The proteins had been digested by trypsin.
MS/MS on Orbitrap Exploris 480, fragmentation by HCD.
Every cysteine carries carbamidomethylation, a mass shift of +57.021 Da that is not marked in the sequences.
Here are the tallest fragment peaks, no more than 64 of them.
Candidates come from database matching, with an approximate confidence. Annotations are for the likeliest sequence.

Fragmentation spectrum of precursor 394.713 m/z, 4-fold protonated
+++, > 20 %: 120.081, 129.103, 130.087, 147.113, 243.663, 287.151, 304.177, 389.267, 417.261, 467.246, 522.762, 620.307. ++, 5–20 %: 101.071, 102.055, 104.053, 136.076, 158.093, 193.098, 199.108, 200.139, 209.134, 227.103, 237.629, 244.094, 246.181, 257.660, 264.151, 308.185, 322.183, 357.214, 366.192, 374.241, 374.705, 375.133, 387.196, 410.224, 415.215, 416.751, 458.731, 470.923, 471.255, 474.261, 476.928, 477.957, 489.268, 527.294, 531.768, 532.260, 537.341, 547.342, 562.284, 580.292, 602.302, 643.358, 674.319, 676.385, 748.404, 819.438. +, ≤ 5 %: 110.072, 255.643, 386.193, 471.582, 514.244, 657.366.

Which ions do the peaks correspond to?
y_1 +K = 147.11; y_2 +V = 246.18; y_3 +Q = 374.24; y_4 +D = 489.27; y_5 +M = 620.31; y_6 +K = 748.40; y_6++ = 374.71; y_7 +A = 819.44; y_7++ = 410.22; y_8++ +N = 467.25; y_9++ +E = 531.77; y_10++ +P = 580.29; y_10+++ = 387.20; y_12+++ +RL = 476.93; b_2 +FR = 304.18; b_3 +L = 417.26; b_3++ = 209.13; b_4++ +P = 257.66; b_5 +E = 643.36; b_5++ = 322.18; y_1-H2O = 129.10; y_1-NH3 = 130.09; y_3-NH3 = 357.21; y_4-H2O = 471.26; y_5-H2O = 602.30; y_6-NH3++ = 366.19; y_8-NH3++ = 458.73; y_9-H2O++ = 522.76; b_2-NH3 = 287.15; a_3 = 389.27; internal-PE-CO = 199.11; internal-AK = 200.14; internal-PE = 227.10; internal-EN = 244.09; internal-MDQ = 375.13; imm Q = 101.07; imm E = 102.06; imm M = 104.05; imm F = 120.08

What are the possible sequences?
FRLPENAKMDQVK (99%)

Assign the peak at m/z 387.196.
The peak at m/z 387.196 belongs to y_10+++, i.e. the last 10 residues (PENAKMDQVK), charge 3+.